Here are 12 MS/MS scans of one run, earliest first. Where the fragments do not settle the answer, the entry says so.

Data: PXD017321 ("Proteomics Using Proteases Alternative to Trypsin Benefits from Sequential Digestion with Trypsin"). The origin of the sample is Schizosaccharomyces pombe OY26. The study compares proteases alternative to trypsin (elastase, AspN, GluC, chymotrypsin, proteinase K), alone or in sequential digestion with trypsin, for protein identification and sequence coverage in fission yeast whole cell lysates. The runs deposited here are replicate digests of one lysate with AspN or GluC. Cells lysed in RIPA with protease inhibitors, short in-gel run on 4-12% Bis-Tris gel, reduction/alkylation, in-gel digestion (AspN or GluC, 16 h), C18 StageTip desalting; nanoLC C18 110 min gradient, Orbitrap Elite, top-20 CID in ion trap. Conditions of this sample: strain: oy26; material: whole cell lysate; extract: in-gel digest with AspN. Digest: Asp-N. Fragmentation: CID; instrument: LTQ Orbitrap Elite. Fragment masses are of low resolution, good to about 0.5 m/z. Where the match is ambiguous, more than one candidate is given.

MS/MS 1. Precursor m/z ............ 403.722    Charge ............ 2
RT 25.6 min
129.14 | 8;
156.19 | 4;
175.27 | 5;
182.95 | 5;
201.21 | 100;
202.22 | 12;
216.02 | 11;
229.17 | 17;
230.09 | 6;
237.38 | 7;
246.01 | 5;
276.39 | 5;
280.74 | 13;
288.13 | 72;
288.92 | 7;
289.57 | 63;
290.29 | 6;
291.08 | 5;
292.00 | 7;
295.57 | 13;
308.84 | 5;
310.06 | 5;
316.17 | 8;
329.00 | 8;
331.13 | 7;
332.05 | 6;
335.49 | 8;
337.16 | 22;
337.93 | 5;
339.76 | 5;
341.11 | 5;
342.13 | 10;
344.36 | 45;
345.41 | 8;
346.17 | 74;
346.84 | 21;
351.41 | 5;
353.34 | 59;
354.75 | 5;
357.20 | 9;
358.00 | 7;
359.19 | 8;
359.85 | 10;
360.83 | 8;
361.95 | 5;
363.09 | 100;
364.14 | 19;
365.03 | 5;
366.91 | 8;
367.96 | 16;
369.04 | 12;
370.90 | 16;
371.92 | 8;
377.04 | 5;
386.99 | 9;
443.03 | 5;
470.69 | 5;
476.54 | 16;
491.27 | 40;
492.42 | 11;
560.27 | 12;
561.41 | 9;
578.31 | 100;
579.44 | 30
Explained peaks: 201.21 is a(2); 229.17 is b(2); 288.13 is a(3); 289.57 is y(5)(2+); 316.17 is b(3); 344.36 is b(6)(2+); 346.17 is y(6)(2+) or y(3)-NH3; 363.09 is y(3); 364.14 is y(3) iso1; 491.27 is y(4); 492.42 is y(4) iso1; 560.27 is y(5)-H2O; 578.31 is y(5); 579.44 is y(5) iso1
First choice: DLSKSRT (95%)

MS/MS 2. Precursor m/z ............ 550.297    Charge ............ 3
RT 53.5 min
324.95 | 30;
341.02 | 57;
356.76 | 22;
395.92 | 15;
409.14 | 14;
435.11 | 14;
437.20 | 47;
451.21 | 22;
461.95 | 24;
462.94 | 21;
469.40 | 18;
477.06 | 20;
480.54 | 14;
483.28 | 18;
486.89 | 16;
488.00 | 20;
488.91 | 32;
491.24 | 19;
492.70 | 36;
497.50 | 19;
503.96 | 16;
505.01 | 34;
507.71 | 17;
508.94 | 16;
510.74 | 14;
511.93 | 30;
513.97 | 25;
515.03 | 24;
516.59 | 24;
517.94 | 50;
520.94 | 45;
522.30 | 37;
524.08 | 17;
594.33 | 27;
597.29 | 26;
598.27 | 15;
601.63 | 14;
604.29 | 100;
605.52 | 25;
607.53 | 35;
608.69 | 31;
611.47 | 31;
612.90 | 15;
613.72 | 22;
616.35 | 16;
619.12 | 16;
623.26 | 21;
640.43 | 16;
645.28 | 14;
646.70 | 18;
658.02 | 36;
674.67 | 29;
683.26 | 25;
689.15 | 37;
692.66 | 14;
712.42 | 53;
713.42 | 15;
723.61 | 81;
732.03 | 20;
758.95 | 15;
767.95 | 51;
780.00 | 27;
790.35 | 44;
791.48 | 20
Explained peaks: 395.92 is b(7)(2+); 469.40 is b(8)(2+) or b(12)(3+); 517.94 is b(9)(2+); 611.47 is y(10)(2+); 712.42 is y(6); 713.42 is y(6) iso1; 732.03 is y(12)(2+); 790.35 is b(7); 791.48 is b(7) iso1
First choice: DAIKYQAFPNEKKP (35%); another sequence or form (65%)

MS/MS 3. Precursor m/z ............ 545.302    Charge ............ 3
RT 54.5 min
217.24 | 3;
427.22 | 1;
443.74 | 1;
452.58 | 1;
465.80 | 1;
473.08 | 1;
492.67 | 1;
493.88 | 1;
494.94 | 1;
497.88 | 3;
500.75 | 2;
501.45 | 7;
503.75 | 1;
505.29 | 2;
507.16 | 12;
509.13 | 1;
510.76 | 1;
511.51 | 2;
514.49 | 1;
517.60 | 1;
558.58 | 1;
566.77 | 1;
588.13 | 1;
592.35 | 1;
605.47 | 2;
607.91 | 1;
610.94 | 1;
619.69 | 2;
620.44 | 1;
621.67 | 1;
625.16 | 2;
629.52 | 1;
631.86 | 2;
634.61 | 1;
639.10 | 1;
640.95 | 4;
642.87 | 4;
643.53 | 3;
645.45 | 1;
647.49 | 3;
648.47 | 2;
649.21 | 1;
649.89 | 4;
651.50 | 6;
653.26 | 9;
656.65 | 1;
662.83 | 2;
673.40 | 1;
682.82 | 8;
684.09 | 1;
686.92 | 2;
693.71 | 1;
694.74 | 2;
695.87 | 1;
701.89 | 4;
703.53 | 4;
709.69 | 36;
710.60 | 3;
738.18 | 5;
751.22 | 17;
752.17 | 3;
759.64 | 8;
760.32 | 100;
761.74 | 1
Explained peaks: 507.16 is y(12)(3+); 647.49 is b(5); 686.92 is y(11)-H2O(2+); 751.22 is y(12)-H2O(2+); 760.32 is y(12)(2+) or b(6)
First choice: DQFKKIIDERIQT (85%); another sequence or form (15%)

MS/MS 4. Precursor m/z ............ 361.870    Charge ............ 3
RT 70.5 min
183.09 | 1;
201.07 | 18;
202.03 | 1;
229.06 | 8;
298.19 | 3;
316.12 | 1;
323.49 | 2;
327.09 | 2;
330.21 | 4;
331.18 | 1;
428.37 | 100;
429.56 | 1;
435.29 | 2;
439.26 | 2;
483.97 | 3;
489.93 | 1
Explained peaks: 201.07 is a(2); 229.06 is b(2); 298.19 is y(4)(2+); 428.37 is y(6)(2+)
First choice: DLFLRYTR (85%); another sequence or form (15%)

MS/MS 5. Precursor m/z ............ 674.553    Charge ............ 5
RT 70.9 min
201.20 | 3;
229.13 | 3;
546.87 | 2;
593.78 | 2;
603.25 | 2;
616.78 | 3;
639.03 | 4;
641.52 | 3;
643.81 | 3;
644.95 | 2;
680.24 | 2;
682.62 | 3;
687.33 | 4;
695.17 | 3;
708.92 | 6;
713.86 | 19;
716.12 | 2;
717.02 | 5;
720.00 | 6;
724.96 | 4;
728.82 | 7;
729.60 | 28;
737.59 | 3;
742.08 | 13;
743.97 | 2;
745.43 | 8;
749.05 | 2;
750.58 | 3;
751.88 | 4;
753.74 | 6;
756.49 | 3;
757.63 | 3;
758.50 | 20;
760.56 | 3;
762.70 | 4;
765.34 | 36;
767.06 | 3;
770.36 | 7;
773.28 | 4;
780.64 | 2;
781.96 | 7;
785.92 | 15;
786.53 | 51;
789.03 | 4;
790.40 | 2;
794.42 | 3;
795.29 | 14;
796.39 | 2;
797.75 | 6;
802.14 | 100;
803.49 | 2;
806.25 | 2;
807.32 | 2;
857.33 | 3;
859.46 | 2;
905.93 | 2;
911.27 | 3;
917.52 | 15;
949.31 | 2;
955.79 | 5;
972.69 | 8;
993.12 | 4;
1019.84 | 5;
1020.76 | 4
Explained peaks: 201.20 is a(2); 229.13 is b(2)
First choice: DLLNPSHESEMRKHKLKQLVQGPRSFFM(ox) (15%); DLLNPSHESEM(ox)RKHKLKQLVQGPRSFFM (15%); another sequence or form (70%)
Same sequence; the site is what is uncertain.

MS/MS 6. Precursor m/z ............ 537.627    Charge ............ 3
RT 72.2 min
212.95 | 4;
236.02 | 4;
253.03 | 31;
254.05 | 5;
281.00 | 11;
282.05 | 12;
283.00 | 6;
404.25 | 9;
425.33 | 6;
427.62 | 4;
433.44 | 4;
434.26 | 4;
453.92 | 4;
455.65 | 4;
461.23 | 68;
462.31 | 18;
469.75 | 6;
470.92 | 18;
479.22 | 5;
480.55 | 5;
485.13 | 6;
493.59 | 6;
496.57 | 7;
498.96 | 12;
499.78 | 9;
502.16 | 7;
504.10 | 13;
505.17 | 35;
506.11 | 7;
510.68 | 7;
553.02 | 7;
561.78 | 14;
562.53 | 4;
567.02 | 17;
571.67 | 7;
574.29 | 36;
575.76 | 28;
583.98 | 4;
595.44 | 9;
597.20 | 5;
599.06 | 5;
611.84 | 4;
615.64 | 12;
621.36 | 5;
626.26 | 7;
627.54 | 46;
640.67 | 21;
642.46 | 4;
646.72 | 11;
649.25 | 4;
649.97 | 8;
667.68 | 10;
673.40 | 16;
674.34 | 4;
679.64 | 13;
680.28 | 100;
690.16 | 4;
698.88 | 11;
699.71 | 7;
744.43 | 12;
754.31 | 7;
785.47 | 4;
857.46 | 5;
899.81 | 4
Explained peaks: 253.03 is b(2); 404.25 is y(4); 434.26 is b(7)(2+); 461.23 is y(5); 462.31 is y(5) iso1; 469.75 is b(8)(2+); 479.22 is b(4); 567.02 is y(11)(2+) or b(10)-H2O(2+); 574.29 is y(6); 575.76 is b(10)(2+); 595.44 is b(11)-H2O(2+); 626.26 is b(5); 673.40 is y(7); 680.28 is y(13)(2+); 744.43 is y(8); 754.31 is b(6); 857.46 is y(9)
First choice: DHPEFKIAVLGASAR (90%)

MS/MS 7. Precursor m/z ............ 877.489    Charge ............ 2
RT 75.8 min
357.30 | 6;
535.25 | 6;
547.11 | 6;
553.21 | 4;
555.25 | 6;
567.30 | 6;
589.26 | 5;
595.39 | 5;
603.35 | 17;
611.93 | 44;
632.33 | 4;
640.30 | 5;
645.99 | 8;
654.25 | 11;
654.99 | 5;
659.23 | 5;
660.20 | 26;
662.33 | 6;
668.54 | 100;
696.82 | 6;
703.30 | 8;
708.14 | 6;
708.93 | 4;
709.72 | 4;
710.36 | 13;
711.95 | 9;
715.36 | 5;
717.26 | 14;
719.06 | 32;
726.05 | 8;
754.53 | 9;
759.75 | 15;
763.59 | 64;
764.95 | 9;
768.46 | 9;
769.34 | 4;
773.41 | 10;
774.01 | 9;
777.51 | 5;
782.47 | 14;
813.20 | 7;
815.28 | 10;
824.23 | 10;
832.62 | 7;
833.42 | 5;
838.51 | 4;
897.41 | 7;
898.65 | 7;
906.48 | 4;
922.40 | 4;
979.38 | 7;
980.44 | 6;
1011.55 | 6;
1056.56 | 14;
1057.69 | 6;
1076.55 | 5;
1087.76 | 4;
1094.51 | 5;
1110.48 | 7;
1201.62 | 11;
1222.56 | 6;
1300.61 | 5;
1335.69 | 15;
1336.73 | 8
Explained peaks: no ion series assigned
First choice: no confident match

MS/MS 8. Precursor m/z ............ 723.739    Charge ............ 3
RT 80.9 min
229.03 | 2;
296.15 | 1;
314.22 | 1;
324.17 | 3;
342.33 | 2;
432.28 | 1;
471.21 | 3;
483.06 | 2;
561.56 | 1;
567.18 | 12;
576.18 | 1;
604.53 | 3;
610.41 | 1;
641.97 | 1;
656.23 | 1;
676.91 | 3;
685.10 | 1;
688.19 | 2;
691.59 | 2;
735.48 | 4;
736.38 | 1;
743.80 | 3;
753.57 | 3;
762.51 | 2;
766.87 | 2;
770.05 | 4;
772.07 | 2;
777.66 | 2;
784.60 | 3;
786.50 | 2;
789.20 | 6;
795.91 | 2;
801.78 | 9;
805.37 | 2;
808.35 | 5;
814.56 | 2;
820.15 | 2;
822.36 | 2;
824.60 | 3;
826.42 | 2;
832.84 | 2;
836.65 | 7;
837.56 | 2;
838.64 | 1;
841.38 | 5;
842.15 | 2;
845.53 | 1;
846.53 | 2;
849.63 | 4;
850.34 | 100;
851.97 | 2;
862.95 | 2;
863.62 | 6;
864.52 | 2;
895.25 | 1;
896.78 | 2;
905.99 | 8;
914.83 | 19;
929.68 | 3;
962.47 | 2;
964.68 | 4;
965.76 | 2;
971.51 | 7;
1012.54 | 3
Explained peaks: 324.17 is b(3)-H2O; 567.18 is y(16)(3+) or b(15)(3+); 850.34 is y(16)(2+) or b(15)(2+); 905.99 is y(17)-NH3(2+) or y(17)-H2O(2+); 914.83 is y(17)(2+)
First choice: DILQHVLHLKSEQTGVVVGP (60%); another sequence or form (40%)

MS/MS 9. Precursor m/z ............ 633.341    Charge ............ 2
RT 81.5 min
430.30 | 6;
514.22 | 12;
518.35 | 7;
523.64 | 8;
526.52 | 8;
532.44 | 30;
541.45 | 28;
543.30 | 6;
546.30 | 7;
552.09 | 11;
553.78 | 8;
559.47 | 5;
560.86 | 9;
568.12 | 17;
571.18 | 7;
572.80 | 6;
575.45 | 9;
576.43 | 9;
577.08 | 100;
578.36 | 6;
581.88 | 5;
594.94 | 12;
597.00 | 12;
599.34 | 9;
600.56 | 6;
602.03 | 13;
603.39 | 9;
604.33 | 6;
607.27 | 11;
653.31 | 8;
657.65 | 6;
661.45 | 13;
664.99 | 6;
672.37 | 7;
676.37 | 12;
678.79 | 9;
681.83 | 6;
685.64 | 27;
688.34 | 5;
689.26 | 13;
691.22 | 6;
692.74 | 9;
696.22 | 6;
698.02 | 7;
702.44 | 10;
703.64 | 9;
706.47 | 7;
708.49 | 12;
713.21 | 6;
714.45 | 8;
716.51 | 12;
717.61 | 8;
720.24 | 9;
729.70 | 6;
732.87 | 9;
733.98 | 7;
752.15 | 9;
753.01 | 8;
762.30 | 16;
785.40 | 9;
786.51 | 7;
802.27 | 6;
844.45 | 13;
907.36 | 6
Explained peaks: 430.30 is y(4); 532.44 is b(8)(2+); 577.08 is y(5); 672.37 is b(5)-NH3; 689.26 is b(5); 907.36 is b(7)
First choice: (ac)-SFQQRFARAL (90%)

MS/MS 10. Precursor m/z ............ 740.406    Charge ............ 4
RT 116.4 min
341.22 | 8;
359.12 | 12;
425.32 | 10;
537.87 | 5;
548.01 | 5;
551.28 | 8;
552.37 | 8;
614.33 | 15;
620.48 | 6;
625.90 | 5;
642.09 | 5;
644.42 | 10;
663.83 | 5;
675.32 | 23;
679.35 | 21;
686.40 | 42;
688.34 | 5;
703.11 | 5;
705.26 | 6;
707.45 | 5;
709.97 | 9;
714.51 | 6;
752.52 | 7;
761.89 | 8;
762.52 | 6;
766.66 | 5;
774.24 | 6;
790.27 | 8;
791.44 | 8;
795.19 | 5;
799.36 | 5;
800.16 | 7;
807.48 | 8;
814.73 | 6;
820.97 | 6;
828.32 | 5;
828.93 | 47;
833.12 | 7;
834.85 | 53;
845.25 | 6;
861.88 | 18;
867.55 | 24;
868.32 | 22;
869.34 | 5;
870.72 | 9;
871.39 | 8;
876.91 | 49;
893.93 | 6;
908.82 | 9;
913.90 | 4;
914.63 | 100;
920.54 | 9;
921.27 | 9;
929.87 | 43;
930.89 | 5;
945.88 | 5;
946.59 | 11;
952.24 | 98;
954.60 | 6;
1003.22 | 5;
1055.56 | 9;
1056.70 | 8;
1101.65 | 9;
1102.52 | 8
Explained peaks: 341.22 is b(3)-H2O; 359.12 is b(3); 688.34 is y(6)-H2O; 834.85 is y(23)(3+); 867.55 is y(24)(3+); 870.72 is b(16)(2+); 876.91 is b(24)(3+); 914.63 is b(25)(3+); 920.54 is y(17)-H2O(2+); 929.87 is y(17)(2+) or y(25)(3+); 952.24 is b(26)(3+); 954.60 is b(9); 1003.22 is y(18)(2+); 1101.65 is b(10)
First choice: DGWVPGKTLFPVEEAIKKGSIIM(ox)NLLS (85%); another sequence or form (15%)

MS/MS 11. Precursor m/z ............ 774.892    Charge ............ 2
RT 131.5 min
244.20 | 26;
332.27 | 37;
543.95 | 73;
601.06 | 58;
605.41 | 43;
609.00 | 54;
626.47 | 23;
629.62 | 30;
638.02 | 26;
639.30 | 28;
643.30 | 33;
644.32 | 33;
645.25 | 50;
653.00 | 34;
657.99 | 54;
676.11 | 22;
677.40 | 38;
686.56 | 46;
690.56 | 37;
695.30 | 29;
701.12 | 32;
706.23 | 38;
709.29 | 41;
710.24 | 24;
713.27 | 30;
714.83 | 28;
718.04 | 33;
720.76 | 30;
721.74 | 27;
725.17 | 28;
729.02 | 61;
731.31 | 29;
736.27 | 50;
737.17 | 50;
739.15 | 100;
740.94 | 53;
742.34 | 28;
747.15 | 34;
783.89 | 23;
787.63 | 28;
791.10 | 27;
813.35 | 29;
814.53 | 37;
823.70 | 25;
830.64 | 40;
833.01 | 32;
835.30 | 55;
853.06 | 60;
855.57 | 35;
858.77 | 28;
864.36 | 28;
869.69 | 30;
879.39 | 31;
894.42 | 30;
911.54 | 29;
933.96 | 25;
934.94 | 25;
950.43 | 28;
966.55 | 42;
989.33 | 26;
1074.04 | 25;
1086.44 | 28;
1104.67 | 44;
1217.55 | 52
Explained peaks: 332.27 is y(3); 601.06 is b(5); 736.27 is y(6); 813.35 is b(7); 1086.44 is b(9); 1217.55 is b(10)
First choice: DLSREVIC(cam)LMAEL (70%); another sequence or form (30%)

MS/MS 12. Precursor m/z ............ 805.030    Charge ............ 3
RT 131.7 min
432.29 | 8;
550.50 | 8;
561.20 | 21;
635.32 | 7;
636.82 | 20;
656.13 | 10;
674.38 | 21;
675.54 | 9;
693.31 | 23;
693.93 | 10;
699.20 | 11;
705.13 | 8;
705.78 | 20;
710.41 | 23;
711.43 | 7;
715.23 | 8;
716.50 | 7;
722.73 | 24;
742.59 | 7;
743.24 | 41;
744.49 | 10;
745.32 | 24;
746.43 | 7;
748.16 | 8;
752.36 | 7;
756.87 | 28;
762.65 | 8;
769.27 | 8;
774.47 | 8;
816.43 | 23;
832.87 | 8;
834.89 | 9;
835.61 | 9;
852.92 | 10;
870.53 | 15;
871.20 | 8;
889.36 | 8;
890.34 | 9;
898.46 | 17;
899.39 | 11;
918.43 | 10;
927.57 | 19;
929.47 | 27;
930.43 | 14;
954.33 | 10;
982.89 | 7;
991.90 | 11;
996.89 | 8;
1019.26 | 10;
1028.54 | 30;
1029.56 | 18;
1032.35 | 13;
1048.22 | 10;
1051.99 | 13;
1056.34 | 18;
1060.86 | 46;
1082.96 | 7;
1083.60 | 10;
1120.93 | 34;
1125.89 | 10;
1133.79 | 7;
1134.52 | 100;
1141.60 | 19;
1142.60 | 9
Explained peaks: no ion series assigned
First choice: no confident match